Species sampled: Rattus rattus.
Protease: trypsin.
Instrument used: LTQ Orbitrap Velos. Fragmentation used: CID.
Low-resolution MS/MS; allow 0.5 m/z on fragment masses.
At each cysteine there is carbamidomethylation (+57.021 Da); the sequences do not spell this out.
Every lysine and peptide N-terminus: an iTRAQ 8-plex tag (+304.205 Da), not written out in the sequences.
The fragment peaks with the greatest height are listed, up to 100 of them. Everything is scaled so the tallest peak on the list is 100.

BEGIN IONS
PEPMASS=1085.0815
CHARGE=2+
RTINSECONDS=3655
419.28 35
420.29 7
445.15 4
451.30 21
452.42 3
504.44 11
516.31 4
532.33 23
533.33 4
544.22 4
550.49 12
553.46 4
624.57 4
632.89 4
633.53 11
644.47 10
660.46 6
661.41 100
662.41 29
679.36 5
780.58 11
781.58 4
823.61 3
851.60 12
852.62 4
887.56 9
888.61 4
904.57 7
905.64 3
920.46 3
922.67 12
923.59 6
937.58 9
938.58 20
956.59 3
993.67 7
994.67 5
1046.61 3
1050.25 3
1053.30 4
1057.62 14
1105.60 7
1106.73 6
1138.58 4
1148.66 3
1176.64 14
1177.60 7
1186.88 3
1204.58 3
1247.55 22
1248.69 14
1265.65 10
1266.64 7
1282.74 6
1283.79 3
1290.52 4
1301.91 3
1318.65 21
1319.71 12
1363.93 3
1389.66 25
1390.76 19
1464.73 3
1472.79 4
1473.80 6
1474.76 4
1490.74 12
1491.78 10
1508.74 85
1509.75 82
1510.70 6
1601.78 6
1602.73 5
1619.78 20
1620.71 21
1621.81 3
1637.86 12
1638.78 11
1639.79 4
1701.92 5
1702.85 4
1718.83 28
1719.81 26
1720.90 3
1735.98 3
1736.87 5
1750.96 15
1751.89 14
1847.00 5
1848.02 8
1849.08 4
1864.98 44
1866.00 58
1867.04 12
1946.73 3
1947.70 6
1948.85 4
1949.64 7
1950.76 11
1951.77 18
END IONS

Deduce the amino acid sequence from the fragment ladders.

Precursor at m/z 1085.0815 and 2+, hence neutral mass 2168.148 Da.

y series, read from the C-terminus, beginning at water plus a proton (19.018):
y1 451.30: +432.28 = K(+304.21)
y2 550.49: +99.19 = V
y3 679.36: +128.87 = E
y4 780.58: +101.22 = T
y5 851.60: +71.02 = A
y6 922.67: +71.07 = A
y7 993.67: +71.00 = A
y9 1282.74: +289.07 = a gap (could be C(+57.02) + E, in either order)
y11 1508.74: +226.00 = a gap (could be E + P, or L/I + L/I, in either order)
y12 1637.86: +129.12 = E
y13 1750.96: +113.10 = L/I
End of the y ladder to MH+: 418.20 = N with the terminal +304.21

b ions in order from the N-terminus, measured from a proton (1.007):
b1 419.28: +418.27 = N with the terminal +304.21
b2 532.33: +113.05 = L/I
b3 661.41: +129.08 = E
b5 887.56: +226.15 = a gap (could be E + P, or L/I + L/I, in either order)
b? 1105.60: +218.04 = a gap (could be A + F, or A + M(+15.99), or M + S, in either order)
b? 1176.64: +71.04 = A
b? 1247.55: +70.91 = A
b? 1318.65: +71.10 = A
b? 1389.66: +71.01 = A
b? 1490.74: +101.08 = T
b? 1619.78: +129.04 = E
b? 1718.83: +99.05 = V
Last b ion to MH+ minus water: 432.32 = K(+304.21)

These singly charged ions give only part of the sequence: NLE[gap 226.15][gap 218.04]AAAATEVK. L = Leu or Ile.

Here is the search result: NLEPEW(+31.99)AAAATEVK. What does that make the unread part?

226.15 = PE (calculated 226.095)
218.04 = W(+31.99) (calculated 218.069)
Whole peptide: calculated 2168.157 Da, measured 2168.148.

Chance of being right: 90%
Marked peaks: 451.30 y1; 550.49 y2; 679.36 y3; 780.58 y4; 851.60 y5; 922.67 y6; 993.67 y7; 1282.74 y9; 1508.74 y11; 1637.86 y12; 1750.96 y13; 419.28 b1; 532.33 b2; 661.41 b3; 887.56 b5; 1105.60 b6; 1176.64 b7; 1247.55 b8; 1318.65 b9; 1389.66 b10; 1490.74 b11; 1619.78 b12; 1718.83 b13; 904.57 y6-H2O; 1046.61 y8-H2O; 1265.65 y9-NH3; 644.47 b3-NH3; 1472.79 b11-H2O; 1473.80 b11-NH3; 1601.78 b12-H2O; 1701.92 b13-NH3; 504.44 a2; 1148.66 a7; 420.29 b1 M+1; 452.42 y1 M+1; 781.58 y4 M+1; 852.62 y5 M+1; 888.61 b5 M+1; 905.64 y6-H2O M+1; 923.59 y6 M+1; 994.67 y7 M+1; 1106.73 b6 M+1; 1177.60 b7 M+1; 1248.69 b8 M+1; 1266.64 y9-NH3 M+1; 1283.79 y9 M+1; 1319.71 b9 M+1; 1390.76 b10 M+1; 1474.76 b11-NH3 M+1; 1509.75 y11 M+1; 1620.71 b12 M+1; 1638.78 y12 M+1; 1702.85 b13-NH3 M+1; 1719.81 b13 M+1; 1751.89 y13 M+1